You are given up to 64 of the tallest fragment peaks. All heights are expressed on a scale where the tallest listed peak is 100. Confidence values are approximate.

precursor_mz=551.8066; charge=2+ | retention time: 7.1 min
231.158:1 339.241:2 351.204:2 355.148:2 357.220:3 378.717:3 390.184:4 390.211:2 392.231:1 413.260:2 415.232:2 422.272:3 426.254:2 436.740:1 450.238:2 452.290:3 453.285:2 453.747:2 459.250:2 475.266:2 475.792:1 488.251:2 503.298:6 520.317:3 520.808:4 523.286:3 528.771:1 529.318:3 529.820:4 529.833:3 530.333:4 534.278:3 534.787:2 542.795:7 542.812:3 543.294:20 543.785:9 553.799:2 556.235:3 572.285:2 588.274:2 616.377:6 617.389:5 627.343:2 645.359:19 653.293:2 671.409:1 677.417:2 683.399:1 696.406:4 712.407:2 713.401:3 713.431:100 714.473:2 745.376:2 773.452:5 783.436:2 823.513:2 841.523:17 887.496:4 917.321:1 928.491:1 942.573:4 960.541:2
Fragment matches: y6 713.431; parent-NH3++ 543.294; y7 841.523; parent-H2O++ 542.795; y4 503.298; y5 616.377; y8 942.573; y6-NH3 696.406; b3 390.184; b6 713.401; internal PLLQ 452.290; y6++ 357.220; internal KPL 339.241; y3 390.211; y7-H2O 823.513; b8 928.491
Matches:
- C(+57.02)TKPLLQSR [high]
Intensity explained: 58%
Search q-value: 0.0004
Precursor neutral mass: 1101.599 Da

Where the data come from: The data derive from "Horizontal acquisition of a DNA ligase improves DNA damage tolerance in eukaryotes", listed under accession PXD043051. Source species: Adineta vaga. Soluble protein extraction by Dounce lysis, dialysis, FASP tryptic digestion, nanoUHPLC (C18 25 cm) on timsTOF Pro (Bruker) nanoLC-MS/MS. Sample conditions: material: whole animal soluble protein extract. Protein cleavage by trypsin. The data come from timsTOF Pro.